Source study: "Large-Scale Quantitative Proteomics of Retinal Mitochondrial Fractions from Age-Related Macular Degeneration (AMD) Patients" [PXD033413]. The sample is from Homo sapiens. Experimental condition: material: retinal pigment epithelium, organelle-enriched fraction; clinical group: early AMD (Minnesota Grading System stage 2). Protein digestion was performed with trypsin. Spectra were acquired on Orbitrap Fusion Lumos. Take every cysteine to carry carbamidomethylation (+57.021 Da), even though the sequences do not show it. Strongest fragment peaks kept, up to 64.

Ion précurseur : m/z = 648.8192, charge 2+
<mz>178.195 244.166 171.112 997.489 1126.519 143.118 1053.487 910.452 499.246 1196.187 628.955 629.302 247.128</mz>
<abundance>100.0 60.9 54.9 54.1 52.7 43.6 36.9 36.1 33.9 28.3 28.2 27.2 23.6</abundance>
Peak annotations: 143.118 [a_2] | 171.112 [b_2] | 244.166 [y_2] | 499.246 [y_8^2] | 910.452 [y_7] | 997.489 [y_8] | 1053.487 [b_9] | 1126.519 [y_9]
First choice: VAESTYQHHPK
Confidence: good
Next best: nothing close
Molecular formula: C57H85N17O18; Theoretical neutral mass: 1295.6258 Da; Precursor mass error: -1.5 ppm; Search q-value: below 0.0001; Protein match: Protocadherin-18 (PCDH18, Q9HCL0); Residues: 738-748; Neutral mass: 1295.624 Da; Order taken from the database: V1-A2, T5-H9, P10-K11